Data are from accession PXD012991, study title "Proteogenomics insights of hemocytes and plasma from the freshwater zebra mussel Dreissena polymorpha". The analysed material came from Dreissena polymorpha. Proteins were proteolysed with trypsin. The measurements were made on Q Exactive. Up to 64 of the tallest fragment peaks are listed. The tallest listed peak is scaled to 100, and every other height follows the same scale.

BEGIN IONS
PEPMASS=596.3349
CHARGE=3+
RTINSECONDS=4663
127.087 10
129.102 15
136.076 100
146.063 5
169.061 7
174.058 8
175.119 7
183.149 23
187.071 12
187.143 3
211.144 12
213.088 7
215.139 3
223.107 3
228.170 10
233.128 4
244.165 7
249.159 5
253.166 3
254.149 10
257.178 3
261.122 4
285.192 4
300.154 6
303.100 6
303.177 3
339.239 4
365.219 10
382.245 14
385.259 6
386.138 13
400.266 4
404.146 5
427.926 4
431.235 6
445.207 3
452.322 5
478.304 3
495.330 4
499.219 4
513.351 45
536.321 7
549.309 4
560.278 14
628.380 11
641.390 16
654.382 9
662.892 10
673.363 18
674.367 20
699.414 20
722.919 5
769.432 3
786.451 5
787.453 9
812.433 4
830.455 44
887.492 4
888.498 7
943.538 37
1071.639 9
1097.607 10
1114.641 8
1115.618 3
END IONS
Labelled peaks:
y_2: 244.17
y_3: 400.27
y_4: 513.35
y_4^2: 257.18
y_5: 628.38
y_6: 699.41
y_7: 830.46
y_8: 943.54
y_9: 1114.64
y_11^2: 662.89
b_2: 187.07
b_3: 300.15
y_1-H2O: 129.10
y_9-NH3: 1097.61
y_9-NH3^2: 549.31
y_11-NH3^2: 654.38
b_2-H2O: 169.06
b_4-H2O: 445.21
internal-PI-CO: 183.15
internal-PI: 211.14
internal-YP-CO: 233.13
internal-YP: 261.12
internal-IK(+43.01): 285.19
internal-PIK(+43.01): 382.25
internal-PIK(+43.01)I: 495.33
immonium Y: 136.08
Peptide call: EGIYPIK(+43.01)IMADLRPK 75%; alternatively other 25%
Measured neutral mass: 1785.983 Da